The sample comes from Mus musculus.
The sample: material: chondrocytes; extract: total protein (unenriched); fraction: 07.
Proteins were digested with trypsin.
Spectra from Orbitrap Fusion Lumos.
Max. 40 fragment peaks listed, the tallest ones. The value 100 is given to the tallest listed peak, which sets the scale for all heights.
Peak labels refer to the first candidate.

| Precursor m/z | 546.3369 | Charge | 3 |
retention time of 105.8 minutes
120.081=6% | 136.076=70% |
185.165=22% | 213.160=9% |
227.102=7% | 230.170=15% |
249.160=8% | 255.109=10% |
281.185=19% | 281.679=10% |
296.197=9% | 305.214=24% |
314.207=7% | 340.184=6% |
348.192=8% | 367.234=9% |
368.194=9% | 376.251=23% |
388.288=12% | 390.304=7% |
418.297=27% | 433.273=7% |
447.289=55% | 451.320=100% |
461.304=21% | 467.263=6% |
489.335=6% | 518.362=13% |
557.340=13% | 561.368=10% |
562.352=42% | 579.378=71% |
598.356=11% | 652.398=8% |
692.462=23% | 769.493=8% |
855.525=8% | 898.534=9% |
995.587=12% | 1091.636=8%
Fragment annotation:
451.320  y(1)
579.378  y(2)
692.462  y(3)
855.525  y(4)
213.160  b(2)
598.356  b(6)
561.368  y(2)-H2O
562.352  y(2)-NH3
281.679  y(2)-NH3++
467.263  b(5)-H2O
185.165  a(2)
296.197  SII-H2O internal
314.207  SII internal
348.192  IAY internal
136.076  Y immonium
305.214  intact tag
Leading candidate: LVGQSIIAYLQK(tmtpro)
Est. probability: 0.99
PTMs: a TMTpro tag on K12
Molecular formula: C70[13C]7H130N16[15N]2O20
Calculated mass: 1635.9884 Da
Cleavages seen: 6 of 11
Protein: Coatomer subunit alpha (Copa, Q8CIE6)
Residues: 620-631
Protein's organism: Mus musculus
Observed mass: 1635.989 Da
Order not fixed by the main ion series: L1-V2, G3-I6, I7-A8